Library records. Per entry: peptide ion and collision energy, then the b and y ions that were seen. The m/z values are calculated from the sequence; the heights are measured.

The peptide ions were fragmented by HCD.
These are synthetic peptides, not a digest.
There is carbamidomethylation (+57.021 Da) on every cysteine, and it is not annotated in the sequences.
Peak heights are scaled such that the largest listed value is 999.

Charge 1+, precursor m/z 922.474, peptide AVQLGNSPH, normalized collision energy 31
156.077   380 y1
171.113   70 b2
253.130   999 y2
299.171   470 b3
340.162   260 y3
412.255   110 b4
454.204   140 y4
469.277   80 b5
511.226   370 y5
583.320   40 b6
624.310   310 y6
670.352   290 b7
752.369   100 y7
767.405   20 b8

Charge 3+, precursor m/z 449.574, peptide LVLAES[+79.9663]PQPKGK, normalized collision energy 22
147.113   20 y1
204.134   30 y2
213.160   260 b2
326.244   20 b3
327.700   20 y6²⁺
429.282   70 y4
475.721   40 y8²⁺
511.239   170 y9²⁺
567.781   999 y10²⁺
617.316   100 y11²⁺
654.393   40 y6
821.392   10 y7
950.434   10 y8
1021.471   20 y9

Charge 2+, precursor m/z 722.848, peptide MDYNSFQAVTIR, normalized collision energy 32
175.119   410 y1
247.075   639 b2
288.203   120 y2
389.251   549 y3
410.138   150 b3
488.319   270 y4
559.356   679 y5
611.213   40 b5
687.415   819 y6
834.483   849 y7
921.515   999 y8
1035.558   739 y9
1198.621   190 y10
1313.648   150 y11

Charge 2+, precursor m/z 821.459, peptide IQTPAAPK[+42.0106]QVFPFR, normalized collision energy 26
175.119   20 y1
242.150   509 b2
343.198   360 b3
419.240   250 y3
511.287   20 b5
530.801   310 y8²⁺
566.309   350 y4
582.325   100 b6
650.364   929 y11²⁺
665.377   50 y5
700.888   569 y12²⁺
734.403   20 b13²⁺
764.917   10 y13²⁺
793.436   60 y6
963.541   30 y7
1060.594   999 y8
1076.610   20 b10
1131.631   290 y9
1202.668   130 y10
1223.678   30 b11
1299.721   969 y11
1400.769   420 y12

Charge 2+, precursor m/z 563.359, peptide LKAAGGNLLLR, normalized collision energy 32
175.119   50 y1
242.186   140 b2
288.203   10 y2
313.223   70 b3
384.261   20 b4
401.287   10 y3
498.303   30 b6
506.817   250 y10²⁺
685.436   40 y6
742.457   240 y7
813.494   330 y8
884.531   999 y9
1012.626   20 y10

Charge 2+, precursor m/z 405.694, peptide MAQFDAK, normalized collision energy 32
147.113   320 y1
203.085   250 b2
218.150   999 y2
331.143   70 b3
333.177   370 y3
480.245   539 y4
608.304   330 y5
679.341   939 y6

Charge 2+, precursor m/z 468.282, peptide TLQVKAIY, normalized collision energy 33
182.081   999 y1
215.139   380 b2
295.165   80 y2
343.198   180 b3
417.758   20 y7²⁺
442.266   100 b4
494.297   330 y4
570.361   30 b5
593.366   210 y5
641.398   300 b6
721.424   230 y6
754.482   90 b7

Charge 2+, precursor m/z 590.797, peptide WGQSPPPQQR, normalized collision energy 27
175.119   20 y1
244.108   50 b2
303.178   20 y2
313.174   20 y5²⁺
361.701   350 y6²⁺
372.167   200 b3
405.217   30 y7²⁺
459.199   210 b4
469.246   30 y8²⁺
528.289   80 y4
556.251   40 b5
625.342   230 y5
653.304   10 b6
722.394   999 y6
809.426   380 y7
937.485   20 y8
994.506   90 y9

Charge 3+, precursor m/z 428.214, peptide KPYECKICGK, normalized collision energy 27
147.113   20 y1
204.134   40 y2
226.155   20 b2
239.128   20 y4²⁺
364.165   120 y3
383.191   110 y6²⁺
389.218   10 b3
447.712   10 y7²⁺
460.239   10 b7²⁺
477.249   130 y4
518.261   40 b4
529.244   140 y8²⁺
568.765   50 b9²⁺
577.770   999 y9²⁺
605.344   30 y5
678.292   40 b5
765.375   60 y6
806.387   10 b6
894.417   90 y7
1057.480   50 y8

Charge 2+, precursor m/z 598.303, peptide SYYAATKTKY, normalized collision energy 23
182.081   150 y1
251.103   609 b2
310.176   90 y2
356.205   30 y6²⁺
411.224   70 y3
414.166   460 b3
473.256   999 y8²⁺
485.203   220 b4
507.766   300 b9²⁺
539.319   90 y4
554.787   100 y9²⁺
556.240   100 b5
640.366   220 y5
657.288   70 b6
711.404   470 y6
782.441   679 y7
785.383   30 b7
886.430   170 b8
945.504   839 y8
1014.525   140 b9

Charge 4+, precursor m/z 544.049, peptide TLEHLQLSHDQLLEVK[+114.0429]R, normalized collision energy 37
175.119   320 y1
215.139   290 b2
258.666   20 y3²⁺
344.182   30 b3
392.200   20 b10³⁺
417.257   390 y2
434.886   50 b11³⁺
481.241   210 b4
516.325   559 y3
530.283   70 b9²⁺
553.290   30 b14³⁺
586.312   10 b15³⁺
587.796   589 b10²⁺
594.325   130 b5
610.671   30 y14³⁺
626.344   60 y9²⁺
645.368   999 y4
651.826   889 b11²⁺
669.860   30 y10²⁺
708.367   190 b12²⁺
722.383   120 b6
726.402   20 y11²⁺
758.452   350 y5
790.431   30 y12²⁺
835.467   70 b7
846.973   30 y13²⁺
871.536   100 y6
922.499   50 b8
999.595   60 y7
1114.621   70 y8
1174.585   50 b10
1251.680   10 y9
1338.712   20 y10